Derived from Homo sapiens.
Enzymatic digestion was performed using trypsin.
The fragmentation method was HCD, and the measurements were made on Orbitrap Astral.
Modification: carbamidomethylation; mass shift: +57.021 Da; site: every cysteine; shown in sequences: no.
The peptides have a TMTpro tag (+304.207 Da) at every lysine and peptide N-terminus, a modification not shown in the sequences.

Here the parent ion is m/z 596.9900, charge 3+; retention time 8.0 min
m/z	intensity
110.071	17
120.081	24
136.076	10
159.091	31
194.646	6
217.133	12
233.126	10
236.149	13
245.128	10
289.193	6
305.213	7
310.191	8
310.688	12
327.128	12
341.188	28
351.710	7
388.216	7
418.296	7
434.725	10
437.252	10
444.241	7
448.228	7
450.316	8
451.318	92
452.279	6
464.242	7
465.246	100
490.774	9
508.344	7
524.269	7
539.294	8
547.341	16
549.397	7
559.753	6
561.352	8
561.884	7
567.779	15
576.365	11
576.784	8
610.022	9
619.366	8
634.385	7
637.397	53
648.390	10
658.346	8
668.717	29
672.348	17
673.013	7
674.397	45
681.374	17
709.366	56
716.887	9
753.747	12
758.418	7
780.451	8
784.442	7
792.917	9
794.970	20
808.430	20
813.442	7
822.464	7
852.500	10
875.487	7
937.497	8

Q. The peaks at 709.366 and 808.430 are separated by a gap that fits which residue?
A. The gap amounts to 99.064; the matching residue is valine (V) at residue mass 99.068.

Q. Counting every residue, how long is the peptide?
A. Peptide length = 9 residues.

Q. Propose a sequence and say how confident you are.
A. CPFVENTWK
Est. probability: 99%
Other possibilities: -

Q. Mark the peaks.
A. 451.32 y1, 637.40 y2, 852.50 y4, 465.25 b1, 709.37 b3, 808.43 b4, 310.69 y2-NH3 2+, 437.25 a1, 681.37 a3, 217.13 PF-CO internal, 245.13 PF internal, 120.08 imm F, 159.09 imm W, 305.21 whole tag